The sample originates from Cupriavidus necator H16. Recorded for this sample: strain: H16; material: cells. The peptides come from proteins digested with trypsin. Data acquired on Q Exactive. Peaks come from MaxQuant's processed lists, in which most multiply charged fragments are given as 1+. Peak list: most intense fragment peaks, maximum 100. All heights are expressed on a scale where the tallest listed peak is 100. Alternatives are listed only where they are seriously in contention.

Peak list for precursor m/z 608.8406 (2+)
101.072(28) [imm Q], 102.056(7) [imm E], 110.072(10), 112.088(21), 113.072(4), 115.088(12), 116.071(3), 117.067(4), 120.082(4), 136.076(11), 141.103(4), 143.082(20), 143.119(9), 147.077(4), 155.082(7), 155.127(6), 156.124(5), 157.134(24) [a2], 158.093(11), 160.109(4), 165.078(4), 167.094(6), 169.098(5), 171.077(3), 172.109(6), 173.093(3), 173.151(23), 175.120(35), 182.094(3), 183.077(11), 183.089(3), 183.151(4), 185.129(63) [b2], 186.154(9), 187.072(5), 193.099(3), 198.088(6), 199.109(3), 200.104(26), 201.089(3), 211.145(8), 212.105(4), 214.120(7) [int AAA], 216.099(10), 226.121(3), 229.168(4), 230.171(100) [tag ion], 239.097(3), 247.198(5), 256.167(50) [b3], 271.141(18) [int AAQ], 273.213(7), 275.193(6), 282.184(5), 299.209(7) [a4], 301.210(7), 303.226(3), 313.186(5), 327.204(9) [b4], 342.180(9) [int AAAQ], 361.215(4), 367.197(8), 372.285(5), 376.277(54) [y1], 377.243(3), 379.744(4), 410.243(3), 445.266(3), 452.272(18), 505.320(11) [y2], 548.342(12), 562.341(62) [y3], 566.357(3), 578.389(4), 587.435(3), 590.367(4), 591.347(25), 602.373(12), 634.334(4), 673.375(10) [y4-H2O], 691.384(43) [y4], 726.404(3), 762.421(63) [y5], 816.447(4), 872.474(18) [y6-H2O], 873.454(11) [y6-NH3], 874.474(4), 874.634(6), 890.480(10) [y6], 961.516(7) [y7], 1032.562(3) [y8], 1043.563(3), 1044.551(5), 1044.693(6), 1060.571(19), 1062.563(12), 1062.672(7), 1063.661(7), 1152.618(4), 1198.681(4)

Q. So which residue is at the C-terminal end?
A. Lysine [K].

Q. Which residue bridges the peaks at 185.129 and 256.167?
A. The two peaks differ by 71.038; this matches alanine (A), residue mass 71.037.

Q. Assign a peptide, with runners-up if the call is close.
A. LAAAQAEGEK[+229.1629]
Confidence: 99%
Close rivals: none

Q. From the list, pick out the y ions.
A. y1, y2, y3, y4, y5, y6, y7 and y8.

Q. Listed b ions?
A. b2, b3 and b4.

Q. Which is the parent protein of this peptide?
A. Large ribosomal subunit protein bL9 (rplI, Q0K9E8), residues 62 to 71.